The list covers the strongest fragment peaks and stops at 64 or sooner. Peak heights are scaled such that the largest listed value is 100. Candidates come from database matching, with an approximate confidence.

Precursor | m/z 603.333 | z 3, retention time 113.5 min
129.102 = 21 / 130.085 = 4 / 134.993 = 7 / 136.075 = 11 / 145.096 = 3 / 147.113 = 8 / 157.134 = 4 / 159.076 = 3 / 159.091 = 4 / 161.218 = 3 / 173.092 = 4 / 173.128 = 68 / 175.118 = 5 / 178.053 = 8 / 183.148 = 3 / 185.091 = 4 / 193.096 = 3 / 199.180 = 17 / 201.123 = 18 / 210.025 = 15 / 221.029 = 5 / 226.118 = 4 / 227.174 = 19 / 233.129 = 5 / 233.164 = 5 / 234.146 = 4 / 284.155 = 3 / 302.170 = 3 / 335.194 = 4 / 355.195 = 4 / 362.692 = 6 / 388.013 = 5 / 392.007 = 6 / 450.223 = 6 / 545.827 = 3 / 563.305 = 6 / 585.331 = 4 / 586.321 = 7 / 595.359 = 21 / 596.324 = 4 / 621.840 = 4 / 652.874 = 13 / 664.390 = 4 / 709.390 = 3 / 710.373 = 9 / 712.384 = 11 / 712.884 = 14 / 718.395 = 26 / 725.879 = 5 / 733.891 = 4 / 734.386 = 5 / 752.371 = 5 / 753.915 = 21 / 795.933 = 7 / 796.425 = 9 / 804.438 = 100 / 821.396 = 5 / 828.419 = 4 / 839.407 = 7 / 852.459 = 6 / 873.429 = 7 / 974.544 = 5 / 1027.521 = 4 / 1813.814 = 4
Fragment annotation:
* 175.12 = y1
* 545.83 = y9^2+
* 595.36 = y10^2+
* 652.87 = y11^2+
* 718.40 = y12^2+
* 753.92 = y13^2+
* 804.44 = y14^2+
* 201.12 = b2
* 302.17 = b3
* 974.54 = y8-NH3
* 709.39 = y12-H2O^2+
* 355.20 = b4-H2O
* 173.13 = a2
* 145.10 = TA-CO internal
* 173.09 = TA internal
* 136.08 = imm(Y)
ID: TVTAMDVVYALKRQGR, probability 0.90
PTMs: none
Explained intensity: 50%
Cleavages seen: 7 of 15
Residues the ladder does not order: T1-V2, V8-G15

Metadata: The study's record names Homo sapiens and Mus musculus. The protein sample was treated with trypsin for digestion. Spectra were acquired on Q Exactive.